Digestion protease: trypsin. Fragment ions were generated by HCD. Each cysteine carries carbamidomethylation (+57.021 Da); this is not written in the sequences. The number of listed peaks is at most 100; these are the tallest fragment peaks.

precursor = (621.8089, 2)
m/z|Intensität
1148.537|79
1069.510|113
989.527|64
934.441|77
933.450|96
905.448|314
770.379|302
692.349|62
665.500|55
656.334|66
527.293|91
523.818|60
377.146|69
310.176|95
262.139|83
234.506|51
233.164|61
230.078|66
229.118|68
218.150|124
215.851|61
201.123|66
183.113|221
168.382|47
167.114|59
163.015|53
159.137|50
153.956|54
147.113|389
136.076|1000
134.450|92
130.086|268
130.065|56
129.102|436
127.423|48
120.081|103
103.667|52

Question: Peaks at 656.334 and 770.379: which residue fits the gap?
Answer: Gap of 114.045 observed, consistent with residue mass 114.043 for asparagine (N).

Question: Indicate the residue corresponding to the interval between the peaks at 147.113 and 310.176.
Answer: Gap of 163.063 observed, consistent with residue mass 163.063 for tyrosine (Y).

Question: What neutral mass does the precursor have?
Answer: Taking the proton mass 1.00728 off the m/z and then multiplying by 2 gives 1241.603 Da.

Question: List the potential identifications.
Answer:
1) ALRADENYYK, 0.99

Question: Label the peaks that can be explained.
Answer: 129.102 = y1-H2O+ | 130.086 = y1-NH3+ | 136.076 = imm Y | 147.113 = y1+ | 310.176 = y2+ | 527.293 = b5+ | 656.334 = b6+ | 770.379 = b7+ | 905.448 = a8+ | 933.450 = b8+

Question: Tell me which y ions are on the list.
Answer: y1 and y2.

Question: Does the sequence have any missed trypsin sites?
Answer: Missed cleavages: 1; C-terminal to R3.